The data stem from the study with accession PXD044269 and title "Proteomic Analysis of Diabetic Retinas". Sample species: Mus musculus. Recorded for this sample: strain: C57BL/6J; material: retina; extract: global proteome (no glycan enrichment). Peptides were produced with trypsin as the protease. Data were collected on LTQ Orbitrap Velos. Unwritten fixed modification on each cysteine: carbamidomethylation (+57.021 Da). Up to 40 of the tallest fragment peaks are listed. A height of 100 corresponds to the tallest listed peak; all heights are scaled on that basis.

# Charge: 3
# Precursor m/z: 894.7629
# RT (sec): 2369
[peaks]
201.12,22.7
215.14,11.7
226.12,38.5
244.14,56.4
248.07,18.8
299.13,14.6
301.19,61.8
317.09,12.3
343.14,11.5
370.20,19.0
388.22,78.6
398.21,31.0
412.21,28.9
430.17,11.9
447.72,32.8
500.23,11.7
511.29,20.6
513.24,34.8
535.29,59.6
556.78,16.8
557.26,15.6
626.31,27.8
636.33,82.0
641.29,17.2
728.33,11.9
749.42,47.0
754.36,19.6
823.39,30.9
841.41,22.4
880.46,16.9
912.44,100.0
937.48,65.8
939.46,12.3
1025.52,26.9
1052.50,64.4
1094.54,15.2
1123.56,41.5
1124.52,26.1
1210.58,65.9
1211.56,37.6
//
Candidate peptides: {"LPSNVDQSALSCSLSADGMLTFSGPK": "99%"}
Theoretical neutral mass: 2681.2677 Da
Intensity explained: 72%
Backbone bonds with an ion: 15 of 25
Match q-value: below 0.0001
Observed mass: 2681.267 Da
Stretches of unproven order: L1-V5, Q7-S8, S11-L14, G24-K26
Fragment ions: LS internal (201.12), LT internal (215.14), SC internal (248.07), PSN internal (299.13), y3 (301.19), y4-H2O (370.20), y4 (388.22), PSNV internal (398.21), b5 (511.29), y5 (535.29), b6 (626.31), y6 (636.33), PSNVDQ internal (641.29), y7 (749.42), b8-H2O (823.39), b8 (841.41), y8 (880.46), b9 (912.44), y9 (937.48), b10 (1025.52), y10 (1052.50), b11-H2O (1094.54), y11 (1123.56), y12 (1210.58)